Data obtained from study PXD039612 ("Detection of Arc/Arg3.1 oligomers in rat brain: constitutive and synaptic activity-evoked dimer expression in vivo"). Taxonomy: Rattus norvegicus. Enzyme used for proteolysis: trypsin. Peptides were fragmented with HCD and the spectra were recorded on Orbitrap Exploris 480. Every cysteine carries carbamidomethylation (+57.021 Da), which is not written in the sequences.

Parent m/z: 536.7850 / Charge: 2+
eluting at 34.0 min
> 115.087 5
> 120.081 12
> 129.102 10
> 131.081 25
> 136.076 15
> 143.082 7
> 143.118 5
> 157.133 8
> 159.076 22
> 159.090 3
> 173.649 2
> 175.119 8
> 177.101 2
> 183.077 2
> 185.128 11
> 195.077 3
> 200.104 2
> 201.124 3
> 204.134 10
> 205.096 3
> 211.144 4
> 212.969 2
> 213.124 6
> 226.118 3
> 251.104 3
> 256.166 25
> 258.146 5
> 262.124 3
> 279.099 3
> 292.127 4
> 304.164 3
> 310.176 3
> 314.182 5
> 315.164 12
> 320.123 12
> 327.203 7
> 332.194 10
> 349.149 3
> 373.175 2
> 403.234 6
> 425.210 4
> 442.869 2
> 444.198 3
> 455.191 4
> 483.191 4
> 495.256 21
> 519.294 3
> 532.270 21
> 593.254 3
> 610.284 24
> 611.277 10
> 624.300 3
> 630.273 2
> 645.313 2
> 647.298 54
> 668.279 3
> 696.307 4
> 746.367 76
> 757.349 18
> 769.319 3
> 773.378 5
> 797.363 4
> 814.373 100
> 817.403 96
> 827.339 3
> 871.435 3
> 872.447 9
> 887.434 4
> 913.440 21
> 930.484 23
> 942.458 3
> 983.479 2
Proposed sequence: AALAVDEVER
Certainty: 99%
Alternative assignments: none in contention
Modified residues: none
Monoisotopic mass: 1071.5560 Da
Explained intensity: 43%
Cleavages seen: 8 of 9
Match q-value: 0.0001
Measured neutral mass: 1071.555 Da
Order taken from the database: none
Labelled peaks: a2 (115.09); b2 (143.08); internal AL-CO (157.13); y1 (175.12); internal AL (185.13); b3 (256.17); y2 (304.16); b4 (327.20); y3 (403.23); y4 (532.27); y5-NH3 (630.27); y5 (647.30); y6 (746.37); y7 (817.40); y8 (930.48)
Likely also present: SAVGFDYQGK [z=2] - b2 (159.08); y2 (204.13); b3 (258.15); b4 (315.16); y3 (332.19); y4 (495.26); y5 (610.28); y6 (757.35); y7 (814.37); y8 (913.44)